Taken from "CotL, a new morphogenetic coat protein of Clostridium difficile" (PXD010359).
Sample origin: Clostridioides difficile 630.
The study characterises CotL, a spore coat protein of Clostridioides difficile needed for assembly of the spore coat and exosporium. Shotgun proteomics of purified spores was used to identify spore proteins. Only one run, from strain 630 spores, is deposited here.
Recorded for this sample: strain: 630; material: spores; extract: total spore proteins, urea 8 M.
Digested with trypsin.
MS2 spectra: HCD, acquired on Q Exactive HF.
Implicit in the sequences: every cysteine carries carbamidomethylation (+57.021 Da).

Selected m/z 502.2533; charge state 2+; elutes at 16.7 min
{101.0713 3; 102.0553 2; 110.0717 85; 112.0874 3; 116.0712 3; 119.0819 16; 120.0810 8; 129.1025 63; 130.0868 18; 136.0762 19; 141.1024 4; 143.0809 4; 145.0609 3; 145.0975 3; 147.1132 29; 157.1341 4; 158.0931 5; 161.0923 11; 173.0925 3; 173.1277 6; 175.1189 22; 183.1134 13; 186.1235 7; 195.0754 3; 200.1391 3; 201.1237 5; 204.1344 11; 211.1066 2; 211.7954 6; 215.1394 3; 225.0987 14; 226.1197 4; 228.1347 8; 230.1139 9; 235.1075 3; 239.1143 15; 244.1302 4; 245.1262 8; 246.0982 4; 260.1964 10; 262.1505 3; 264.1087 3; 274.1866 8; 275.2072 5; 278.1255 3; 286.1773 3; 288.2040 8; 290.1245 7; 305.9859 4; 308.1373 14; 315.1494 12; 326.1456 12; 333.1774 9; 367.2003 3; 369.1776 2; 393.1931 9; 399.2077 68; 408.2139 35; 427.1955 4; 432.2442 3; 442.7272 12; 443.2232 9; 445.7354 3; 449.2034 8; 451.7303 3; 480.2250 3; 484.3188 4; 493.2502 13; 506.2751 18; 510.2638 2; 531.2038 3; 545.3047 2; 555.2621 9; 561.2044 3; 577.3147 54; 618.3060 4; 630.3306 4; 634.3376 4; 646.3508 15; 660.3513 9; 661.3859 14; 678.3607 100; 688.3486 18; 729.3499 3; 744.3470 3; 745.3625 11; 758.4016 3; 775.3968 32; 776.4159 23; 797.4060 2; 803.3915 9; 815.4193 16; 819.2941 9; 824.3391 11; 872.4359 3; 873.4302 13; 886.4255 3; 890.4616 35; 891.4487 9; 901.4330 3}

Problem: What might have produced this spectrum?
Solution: TSHTAIMSR
Confidence: 99%

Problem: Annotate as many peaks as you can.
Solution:
immonium H	110.0717
immonium R-NH3	112.0874
int TA-CO	145.0975
y1-NH3	158.0931
a2	161.0923
int TA	173.0925
y1	175.1189
int SH	225.0987
int HT	239.1143
y2-NH3	245.1262
y2	262.1505
int TAI	286.1773
b3-H2O	308.1373
b3	326.1456
y3	393.1931
y7-H2O²⁺	399.2077
y7²⁺	408.2139
b4	427.1955
y8-H2O²⁺	442.7272
y8²⁺	451.7303
b5-H2O	480.2250
prec-H2O²⁺	493.2502
y4	506.2751
y5	577.3147
y6-H2O	660.3513
y6	678.3607
y7-H2O	797.4060
y7	815.4193

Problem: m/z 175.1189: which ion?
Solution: The peak at m/z 175.1189 is the ion y1, which here means the last residue (R), charge 1+.

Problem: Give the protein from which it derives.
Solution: Phosphoenolpyruvate-protein phosphotransferase (ptsI, Q183J1), residues 186 to 194.